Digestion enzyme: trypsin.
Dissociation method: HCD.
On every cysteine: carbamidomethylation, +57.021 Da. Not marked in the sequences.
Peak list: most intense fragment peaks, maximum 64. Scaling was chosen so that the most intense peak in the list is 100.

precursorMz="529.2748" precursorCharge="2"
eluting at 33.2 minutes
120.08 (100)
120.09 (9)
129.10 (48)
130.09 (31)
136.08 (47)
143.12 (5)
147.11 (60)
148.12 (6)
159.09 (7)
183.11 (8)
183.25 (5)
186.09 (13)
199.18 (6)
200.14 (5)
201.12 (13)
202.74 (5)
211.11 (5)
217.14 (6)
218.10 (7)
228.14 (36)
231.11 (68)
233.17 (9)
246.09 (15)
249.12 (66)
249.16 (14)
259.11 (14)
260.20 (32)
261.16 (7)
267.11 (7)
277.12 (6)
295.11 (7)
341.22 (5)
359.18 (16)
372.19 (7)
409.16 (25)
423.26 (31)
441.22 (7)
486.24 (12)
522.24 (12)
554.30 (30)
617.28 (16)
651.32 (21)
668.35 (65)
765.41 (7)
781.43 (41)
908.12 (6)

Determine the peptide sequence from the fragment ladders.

A neutral mass of 1056.535 Da follows from the precursor at m/z 529.2748 with charge 2+.

The y ions, taken from the C-terminus, build up from water plus a proton (19.018):
y1 147.11: +128.09 = K
y2 260.20: +113.09 = L/I
y3 423.26: +163.06 = Y
y4 554.30: +131.04 = M
y5 668.35: +114.05 = N
y6 781.43: +113.08 = L/I
From the end of the y ladder to the whole peptide (MH+): 276.11 = possibly E + F (order not shown)

Putting the steps together: [gap 276.11]LNMYLK. This is not a full sequence. Read L as L or I.

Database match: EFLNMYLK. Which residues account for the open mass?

276.11 Da is EF, whose residues add up to 276.111.
Total: 1056.531 Da calculated, 1056.535 Da from the precursor.

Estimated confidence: 0.99
Assigned peaks:
120.08 imm F
249.12 a2
668.35 y5
147.11 y1
129.10 y1-H2O
136.08 imm Y
781.43 y6
228.14 int LN
260.20 y2
130.09 y1-NH3
423.26 y3
554.30 y4
409.16 int NMY
651.32 y5-NH3
359.18 int LNM
617.28 b5-H2O
246.09 int NM
259.11 b2-H2O
522.24 int LNMY
486.24 b4-H2O
233.17 int FL-CO
218.10 int NM-CO
372.19 b3-H2O
261.16 int FL
295.11 int MY
267.11 int MY-CO
277.12 b2
148.12 y1 13C
200.14 int LN-CO